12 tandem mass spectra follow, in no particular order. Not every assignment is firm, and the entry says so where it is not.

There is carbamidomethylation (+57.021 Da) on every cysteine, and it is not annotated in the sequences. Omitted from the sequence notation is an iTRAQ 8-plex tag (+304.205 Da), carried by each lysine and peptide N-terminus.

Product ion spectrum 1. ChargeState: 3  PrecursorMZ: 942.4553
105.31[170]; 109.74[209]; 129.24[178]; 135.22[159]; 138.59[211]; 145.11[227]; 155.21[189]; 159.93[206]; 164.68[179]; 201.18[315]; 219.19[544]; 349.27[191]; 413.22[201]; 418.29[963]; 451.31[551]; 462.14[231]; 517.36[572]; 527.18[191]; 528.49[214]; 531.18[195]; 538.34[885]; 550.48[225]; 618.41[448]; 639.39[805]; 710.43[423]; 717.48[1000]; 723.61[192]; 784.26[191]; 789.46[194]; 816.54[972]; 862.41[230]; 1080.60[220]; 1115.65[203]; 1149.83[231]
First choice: IVTVVT(+79.97)EDADGEDDASNATSK
Confidence: toss-up
Other possibilities: IVTVVTEDADGEDDAS(+79.97)NATSK (long shot)
The site of the modification is ambiguous.
What each peak is for the first candidate: b1 at 418.29 | y1 at 451.31 | b2 at 517.36 | y2 at 538.34 | b3 at 618.41 | y3 at 639.39 | y4 at 710.43 | b4 at 717.48 | b5 at 816.54

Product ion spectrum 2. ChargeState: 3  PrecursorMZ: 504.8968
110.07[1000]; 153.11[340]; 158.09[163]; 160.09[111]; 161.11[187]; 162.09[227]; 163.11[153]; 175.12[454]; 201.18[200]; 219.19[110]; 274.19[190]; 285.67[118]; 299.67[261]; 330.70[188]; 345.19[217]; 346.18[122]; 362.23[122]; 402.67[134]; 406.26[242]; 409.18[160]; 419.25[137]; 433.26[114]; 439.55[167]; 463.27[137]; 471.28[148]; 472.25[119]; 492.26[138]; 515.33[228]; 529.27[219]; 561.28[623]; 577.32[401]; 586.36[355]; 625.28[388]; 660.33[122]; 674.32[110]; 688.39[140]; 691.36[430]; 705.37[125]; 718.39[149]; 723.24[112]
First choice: TGNNVS(+79.97)FSM(+15.99)R
Confidence: very likely
Other possibilities: TGNNVSFS(+79.97)M(+15.99)R (long shot)
The site of the modification is ambiguous.
Mods: phosphorylation on S6 and oxidation on M9; Residues the ladder does not order: S6-F7, S8-M9
What each peak is for the first candidate: y1-17 at 158.09 | y1 at 175.12 | y3-64 at 345.19 | b1 at 406.26 | y3 at 409.18 | b2 at 463.27 | b3 at 577.32 | y5-98 at 625.28 | b4-17 at 674.32 | b4 at 691.36 | y5 at 723.24

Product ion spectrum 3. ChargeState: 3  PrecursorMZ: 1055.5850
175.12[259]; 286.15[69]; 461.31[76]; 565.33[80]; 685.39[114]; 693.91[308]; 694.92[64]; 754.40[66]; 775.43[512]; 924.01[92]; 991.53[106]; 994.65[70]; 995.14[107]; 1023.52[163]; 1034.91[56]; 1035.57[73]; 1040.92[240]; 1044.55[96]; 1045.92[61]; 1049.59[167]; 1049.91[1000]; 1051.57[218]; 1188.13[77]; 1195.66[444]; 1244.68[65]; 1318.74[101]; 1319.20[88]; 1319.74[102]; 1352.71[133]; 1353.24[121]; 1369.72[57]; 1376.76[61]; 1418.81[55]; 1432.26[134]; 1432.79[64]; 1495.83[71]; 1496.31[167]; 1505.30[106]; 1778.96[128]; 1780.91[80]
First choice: RAQDAVLATRPFSETLQSVFGGLIQR
Confidence: very likely
Other possibilities: -
Mods: only the fixed ones; Residues the ladder does not order: A2-D4, A5-A8, T9-R10, P11-E14, T15-V19, F20-Q25
What each peak is: y1 at 175.12 | y2-17 at 286.15 | b1 at 461.31 | b8^2 at 565.33 | b10-17^2 at 685.39 | b10^2 at 693.91 | b4 at 775.43 | b14^2 at 924.01 | precursor-18^3 at 1049.59 | precursor-17^3 at 1049.91 | b19^2 at 1188.13 | y22^2 at 1195.66 | y23-17^2 at 1244.68 | y12 at 1318.74 | y12 isotope at 1319.74 | y25^2 at 1352.71 | b25^2 at 1495.83 | y16 at 1778.96

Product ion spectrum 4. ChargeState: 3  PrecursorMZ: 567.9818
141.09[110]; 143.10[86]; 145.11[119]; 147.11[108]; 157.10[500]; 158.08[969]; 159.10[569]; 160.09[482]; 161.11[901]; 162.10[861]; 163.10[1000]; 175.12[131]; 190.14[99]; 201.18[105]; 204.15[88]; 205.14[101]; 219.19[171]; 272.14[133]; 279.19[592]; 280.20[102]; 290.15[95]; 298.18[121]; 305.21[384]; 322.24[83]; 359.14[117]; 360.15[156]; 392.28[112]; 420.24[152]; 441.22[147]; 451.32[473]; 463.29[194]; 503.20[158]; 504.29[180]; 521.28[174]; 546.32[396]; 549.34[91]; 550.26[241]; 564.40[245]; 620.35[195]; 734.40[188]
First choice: DTVNM(+15.99)EQIK
Confidence: very likely
Other possibilities: -
Mods: oxidation on M5; Residues the ladder does not order: M5-Q7
What each peak is: intact tag at 305.21 | b1 at 420.24 | y1 at 451.32 | b2 at 521.28 | y2 at 564.40 | b3 at 620.35 | b4 at 734.40

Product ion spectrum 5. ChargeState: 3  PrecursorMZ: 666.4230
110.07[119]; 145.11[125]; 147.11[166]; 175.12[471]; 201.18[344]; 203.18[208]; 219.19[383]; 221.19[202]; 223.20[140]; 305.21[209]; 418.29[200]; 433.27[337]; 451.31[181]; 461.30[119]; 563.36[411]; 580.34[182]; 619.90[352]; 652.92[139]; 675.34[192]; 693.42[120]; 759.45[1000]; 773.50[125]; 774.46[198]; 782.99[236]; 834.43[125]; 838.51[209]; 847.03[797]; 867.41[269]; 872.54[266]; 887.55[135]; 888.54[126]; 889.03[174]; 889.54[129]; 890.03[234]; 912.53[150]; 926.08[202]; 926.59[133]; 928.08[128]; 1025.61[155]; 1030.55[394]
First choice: QFLKIPFNLLR
Confidence: near certain
Other possibilities: -
Mods: only the fixed ones; Residues the ladder does not order: P6-L10
What each peak is: y1 at 175.12 | b1 at 433.27 | b4^2 at 563.36 | b2 at 580.34 | b5^2 at 619.90 | y8^2 at 652.92 | b3 at 693.42 | y6 at 759.45 | y10^2 at 782.99 | b9-17^2 at 847.03 | y7 at 872.54

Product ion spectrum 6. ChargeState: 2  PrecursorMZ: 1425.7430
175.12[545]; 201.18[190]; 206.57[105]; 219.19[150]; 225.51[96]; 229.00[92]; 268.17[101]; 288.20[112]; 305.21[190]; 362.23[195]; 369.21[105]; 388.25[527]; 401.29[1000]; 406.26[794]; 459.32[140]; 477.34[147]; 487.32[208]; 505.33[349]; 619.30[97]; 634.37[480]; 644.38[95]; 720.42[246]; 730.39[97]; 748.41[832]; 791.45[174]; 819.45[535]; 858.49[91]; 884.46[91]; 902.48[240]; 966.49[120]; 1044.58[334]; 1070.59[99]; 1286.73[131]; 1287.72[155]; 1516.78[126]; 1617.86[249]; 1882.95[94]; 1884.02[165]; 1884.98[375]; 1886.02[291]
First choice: TVENAM(+15.99)PAVTTELEWTIQDLLR
Confidence: near certain
Other possibilities: -
Mods: oxidation on M6; Residues the ladder does not order: P7-V9, T11-E12, L13-E14, T16-I17, Q18-D19
What each peak is: y1 at 175.12 | internal PAV at 268.17 | y2 at 288.20 | intact tag at 305.21 | y3 at 401.29 | b1 at 406.26 | a2 at 477.34 | b2-18 at 487.32 | b2 at 505.33 | b3 at 634.37 | y5 at 644.38 | a4 at 720.42 | b4 at 748.41 | b5 at 819.45 | y7 at 858.49 | b6-64 at 902.48 | b6 at 966.49 | y8 at 1044.58 | y10 at 1286.73 | y12 at 1516.78 | y13 at 1617.86 | y16 at 1884.98

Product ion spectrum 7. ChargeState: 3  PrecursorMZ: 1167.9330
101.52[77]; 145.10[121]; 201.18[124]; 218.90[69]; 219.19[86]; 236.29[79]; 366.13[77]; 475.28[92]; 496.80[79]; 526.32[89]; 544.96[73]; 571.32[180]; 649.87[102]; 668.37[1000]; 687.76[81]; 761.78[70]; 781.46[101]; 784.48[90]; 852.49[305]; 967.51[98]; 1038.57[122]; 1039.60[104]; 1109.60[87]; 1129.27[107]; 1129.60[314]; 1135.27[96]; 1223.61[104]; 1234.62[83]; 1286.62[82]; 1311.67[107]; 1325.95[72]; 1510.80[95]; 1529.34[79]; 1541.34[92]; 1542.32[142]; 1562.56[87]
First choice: S(+79.97)TEVLKDGTGISDSLSNAADALPPPTTR
Confidence: toss-up
Other possibilities: ST(+79.97)EVLKDGTGISDSLSNAADALPPPTTR (long shot); STEVLKDGTGIS(+79.97)DSLSNAADALPPPTTR (long shot); STEVLKDGT(+79.97)GISDSLSNAADALPPPTTR (long shot)
The site of the modification is ambiguous.
What each peak is for the first candidate: b2-98 at 475.28 | y5 at 571.32 | y6 at 668.37 | y7 at 781.46 | y8 at 852.49 | y9 at 967.51 | y10 at 1038.57 | y11 at 1109.60 | precursor-98^3 at 1135.27 | y12 at 1223.61 | y15 at 1510.80

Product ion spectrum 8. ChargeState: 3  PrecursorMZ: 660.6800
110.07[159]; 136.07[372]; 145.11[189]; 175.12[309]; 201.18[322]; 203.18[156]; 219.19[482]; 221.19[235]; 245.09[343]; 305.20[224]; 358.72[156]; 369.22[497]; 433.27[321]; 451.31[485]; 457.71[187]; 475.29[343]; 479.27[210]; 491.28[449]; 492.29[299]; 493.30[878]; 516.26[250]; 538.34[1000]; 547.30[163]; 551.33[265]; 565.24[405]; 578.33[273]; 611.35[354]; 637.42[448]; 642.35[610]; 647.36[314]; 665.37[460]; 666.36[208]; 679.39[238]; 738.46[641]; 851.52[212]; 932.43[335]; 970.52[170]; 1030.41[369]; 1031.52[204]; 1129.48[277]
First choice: QNS(+79.97)DSNVLTVSK
Confidence: very likely
Other possibilities: QNSDS(+79.97)NVLTVSK (long shot)
The site of the modification is ambiguous.
Mods: phosphorylation on S3; Residues the ladder does not order: S3-N6
What each peak is for the first candidate: b1 at 433.27 | y1 at 451.31 | y2 at 538.34 | b2 at 547.30 | y3 at 637.42 | y4 at 738.46 | b6-98 at 932.43 | b6 at 1030.41 | b7-98 at 1031.52 | b7 at 1129.48

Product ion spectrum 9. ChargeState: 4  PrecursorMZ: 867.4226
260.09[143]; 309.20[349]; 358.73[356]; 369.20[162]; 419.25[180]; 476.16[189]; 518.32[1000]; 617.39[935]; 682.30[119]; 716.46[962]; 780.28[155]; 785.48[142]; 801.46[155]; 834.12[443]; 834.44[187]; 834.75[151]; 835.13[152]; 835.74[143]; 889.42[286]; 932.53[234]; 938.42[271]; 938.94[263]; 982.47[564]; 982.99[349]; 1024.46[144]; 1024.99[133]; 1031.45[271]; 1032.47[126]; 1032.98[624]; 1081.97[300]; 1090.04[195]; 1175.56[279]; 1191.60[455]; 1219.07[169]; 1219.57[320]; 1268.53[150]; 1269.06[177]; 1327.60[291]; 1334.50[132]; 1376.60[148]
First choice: NVVVSESGDLTSVNGDKVYDDES(+79.97)HRG
Confidence: near certain
Other possibilities: -
Mods: phosphorylation on S23; Residues the ladder does not order: S5-E6, S7-D9, S12-V13, N14-D20, D21-S23, H24-G26
What each peak is: y4-17^2 at 260.09 | y3 at 369.20 | b1 at 419.25 | b2 at 518.32 | b3 at 617.39 | y6-98 at 682.30 | b4 at 716.46 | y6 at 780.28 | b5-18 at 785.48 | y13-98^2 at 889.42 | b6 at 932.53 | y13^2 at 938.42 | y14-98^2 at 938.94 | y15-98^2 at 982.47 | y15^2 at 1031.45 | y16-98^2 at 1032.98 | y16^2 at 1081.97 | y19-98^2 at 1175.56 | b9 at 1191.60 | y20-98^2 at 1219.07 | y20-98^2 isotope at 1219.57

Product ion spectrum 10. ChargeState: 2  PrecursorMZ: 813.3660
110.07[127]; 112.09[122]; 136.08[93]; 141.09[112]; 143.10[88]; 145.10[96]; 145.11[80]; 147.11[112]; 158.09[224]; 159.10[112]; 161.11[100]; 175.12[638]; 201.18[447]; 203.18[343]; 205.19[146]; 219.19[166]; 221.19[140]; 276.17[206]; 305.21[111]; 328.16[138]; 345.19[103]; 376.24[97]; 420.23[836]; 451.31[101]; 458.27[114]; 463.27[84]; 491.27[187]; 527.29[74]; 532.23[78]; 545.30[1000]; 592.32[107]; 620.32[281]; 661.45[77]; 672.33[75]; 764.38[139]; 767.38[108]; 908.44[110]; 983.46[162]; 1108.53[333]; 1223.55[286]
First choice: DAEFTDSLS(+79.97)TR
Confidence: very likely
Other possibilities: -
Mods: phosphorylation on S9; Residues the ladder does not order: T5-D6, S7-S9
What each peak is: imm. R-17 at 112.09 | y1-17 at 158.09 | y1 at 175.12 | y2 at 276.17 | y3-98 at 345.19 | b1 at 420.23 | y4-98 at 458.27 | a2 at 463.27 | b2 at 491.27 | y5-98 at 545.30 | a3 at 592.32 | b3 at 620.32 | precursor-98^2 at 764.38 | b4 at 767.38 | y8-98 at 908.44 | b6 at 983.46 | y10-98 at 1108.53

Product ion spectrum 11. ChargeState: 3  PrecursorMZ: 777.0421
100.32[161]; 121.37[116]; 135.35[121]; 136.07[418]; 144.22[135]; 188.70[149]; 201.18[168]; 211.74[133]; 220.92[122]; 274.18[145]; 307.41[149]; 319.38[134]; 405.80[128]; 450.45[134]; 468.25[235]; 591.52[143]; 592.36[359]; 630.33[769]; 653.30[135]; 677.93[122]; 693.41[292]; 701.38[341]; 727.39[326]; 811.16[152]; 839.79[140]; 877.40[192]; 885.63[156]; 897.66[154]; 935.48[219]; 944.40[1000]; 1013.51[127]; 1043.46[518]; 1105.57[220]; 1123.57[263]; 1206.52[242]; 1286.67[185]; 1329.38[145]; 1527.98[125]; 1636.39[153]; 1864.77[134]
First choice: STVTGQGSTYVY(+79.97)APGPGFR
Confidence: very likely
Other possibilities: -
Mods: phosphorylation on Y12; Residues the ladder does not order: S1-V3, G5-T9, P14-R19
What each peak is: imm. Y at 136.07 | b3 at 592.36 | y6 at 630.33 | b4 at 693.41 | y7 at 701.38 | y8 at 944.40 | y9 at 1043.46 | b9-18 at 1105.57 | b9 at 1123.57 | y10 at 1206.52 | b10 at 1286.67

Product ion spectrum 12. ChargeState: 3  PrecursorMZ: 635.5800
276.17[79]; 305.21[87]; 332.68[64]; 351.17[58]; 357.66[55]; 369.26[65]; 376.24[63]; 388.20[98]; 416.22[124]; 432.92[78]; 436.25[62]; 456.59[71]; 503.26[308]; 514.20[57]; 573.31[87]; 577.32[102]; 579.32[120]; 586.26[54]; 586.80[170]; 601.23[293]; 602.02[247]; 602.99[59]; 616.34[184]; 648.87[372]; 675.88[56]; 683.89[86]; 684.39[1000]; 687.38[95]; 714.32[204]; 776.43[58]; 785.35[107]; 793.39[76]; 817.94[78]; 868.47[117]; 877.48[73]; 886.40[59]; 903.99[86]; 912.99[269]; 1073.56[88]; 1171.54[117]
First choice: GANS(+79.97)GEDASAM(+15.99)ATS(+79.97)R
Confidence: long shot
Other possibilities: GANS(+79.97)GEDASAM(+15.99)AT(+79.97)SR (long shot); GANS(+79.97)GEDAS(+79.97)AM(+15.99)ATSR (long shot)
The site of the modification is ambiguous.
What each peak is for the first candidate: intact tag at 305.21 | y4-98 at 416.22 | y4 at 514.20 | b4-98 at 616.34 | b4 at 714.32

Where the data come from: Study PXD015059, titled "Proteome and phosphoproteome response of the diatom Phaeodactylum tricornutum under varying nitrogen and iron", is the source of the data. Species: Phaeodactylum tricornutum. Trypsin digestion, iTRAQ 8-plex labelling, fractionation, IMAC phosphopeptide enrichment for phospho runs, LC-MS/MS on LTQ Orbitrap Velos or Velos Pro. Proteolysis: trypsin. Spectrometer: LTQ Orbitrap Velos.